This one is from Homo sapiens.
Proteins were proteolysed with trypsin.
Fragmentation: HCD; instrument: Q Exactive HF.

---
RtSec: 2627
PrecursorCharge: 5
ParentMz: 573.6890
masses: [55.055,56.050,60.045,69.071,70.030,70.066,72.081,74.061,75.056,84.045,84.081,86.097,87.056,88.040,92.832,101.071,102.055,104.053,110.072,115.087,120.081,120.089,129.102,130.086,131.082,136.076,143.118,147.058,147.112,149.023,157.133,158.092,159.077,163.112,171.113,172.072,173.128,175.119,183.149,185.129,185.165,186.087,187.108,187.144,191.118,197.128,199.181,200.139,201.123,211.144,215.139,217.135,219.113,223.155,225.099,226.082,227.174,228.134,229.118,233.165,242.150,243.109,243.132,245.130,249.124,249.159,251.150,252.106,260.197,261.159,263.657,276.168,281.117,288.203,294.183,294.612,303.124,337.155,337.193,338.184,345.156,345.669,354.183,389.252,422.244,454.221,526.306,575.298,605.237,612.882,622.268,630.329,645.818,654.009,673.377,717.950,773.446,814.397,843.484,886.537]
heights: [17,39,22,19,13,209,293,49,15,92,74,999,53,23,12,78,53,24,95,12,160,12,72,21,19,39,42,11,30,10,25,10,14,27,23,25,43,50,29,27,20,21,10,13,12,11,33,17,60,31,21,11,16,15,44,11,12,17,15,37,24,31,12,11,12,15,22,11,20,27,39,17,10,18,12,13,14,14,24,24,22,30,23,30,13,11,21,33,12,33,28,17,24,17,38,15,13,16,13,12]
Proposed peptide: GAHNGQGLGNAFLSHISAC[Propionamide]DGIFHLTR
Conf.: 90%
Precursor error: +5.2 ppm; Share of listed intensity explained: 60%; Backbone bonds with an ion: 9 of 26; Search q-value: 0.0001; From protein: Obg-like ATPase 1 (OLA1, Q9NTK5); Residues: 99-125; Species: Homo sapiens; Neutral mass: 2863.409 Da
Marked peaks: 60.045 is immonium S; 74.061 is immonium T; 84.045 is immonium Q-NH3; 86.097 is immonium L/I; 87.056 is immonium N; 88.040 is immonium D; 101.071 is a2; 110.072 is immonium H; 120.081 is immonium F; 131.082 is internal SA-CO; 143.118 is internal GL-CO; 158.092 is y1-NH3; 159.077 is internal SA; 171.113 is internal GL; 172.072 is internal NG; 173.128 is internal LS-CO; 175.119 is y1; 186.087 is internal GQ; 187.144 is internal LT-CO; 191.118 is internal AF-CO; 197.128 is internal LT-H2O; 201.123 is internal LS; 215.139 is internal LT; 219.113 is internal AF; 223.155 is internal HI-CO; 225.099 is internal SH; 228.134 is internal GLG; 233.165 is internal FL-CO; 243.109 is internal GQG; 251.150 is internal HI; 261.159 is internal FL; 263.657 is y4 2+; 276.168 is y2; 303.124 is b7-NH3 2+; 337.193 is y5 2+; 338.184 is internal LSH; 389.252 is y3; 422.244 is y7 2+; 526.306 is y4; 605.237 is b7-NH3; 622.268 is b7; 645.818 is y11 2+; 673.377 is y5; 814.397 is y14 2+; 843.484 is y7